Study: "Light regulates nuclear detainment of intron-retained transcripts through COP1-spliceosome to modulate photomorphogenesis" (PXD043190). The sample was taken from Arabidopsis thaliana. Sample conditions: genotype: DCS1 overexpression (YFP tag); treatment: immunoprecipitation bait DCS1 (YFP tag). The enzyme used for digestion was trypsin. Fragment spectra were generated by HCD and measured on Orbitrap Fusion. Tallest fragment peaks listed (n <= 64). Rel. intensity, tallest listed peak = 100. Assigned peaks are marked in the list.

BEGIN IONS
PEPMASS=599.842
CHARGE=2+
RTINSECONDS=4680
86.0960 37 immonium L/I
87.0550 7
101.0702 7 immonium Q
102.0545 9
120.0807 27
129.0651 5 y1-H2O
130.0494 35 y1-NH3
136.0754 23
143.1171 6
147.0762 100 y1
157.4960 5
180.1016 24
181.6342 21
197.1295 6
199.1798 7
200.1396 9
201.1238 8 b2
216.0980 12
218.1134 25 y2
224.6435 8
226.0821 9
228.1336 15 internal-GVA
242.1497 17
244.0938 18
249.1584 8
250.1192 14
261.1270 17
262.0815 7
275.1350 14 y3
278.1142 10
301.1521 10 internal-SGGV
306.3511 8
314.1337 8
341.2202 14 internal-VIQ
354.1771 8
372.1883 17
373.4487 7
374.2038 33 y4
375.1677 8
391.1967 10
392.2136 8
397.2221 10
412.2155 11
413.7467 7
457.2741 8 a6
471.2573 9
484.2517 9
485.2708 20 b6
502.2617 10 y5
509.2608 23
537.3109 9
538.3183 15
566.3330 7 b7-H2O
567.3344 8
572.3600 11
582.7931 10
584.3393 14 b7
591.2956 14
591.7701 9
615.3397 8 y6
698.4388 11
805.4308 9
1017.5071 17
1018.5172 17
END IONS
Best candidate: LSGGVAVIQVGAQ
Assignment confidence: firm, 99%
Formula: C52H91N15O17 | Theoretical neutral mass: 1197.6717 Da | Share of listed intensity explained: 41% | Cleavages seen: 8 of 12 | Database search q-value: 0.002 | Cleavage: one end was not made by the enzyme | Stretches of unproven order: L1-S2, G3-A6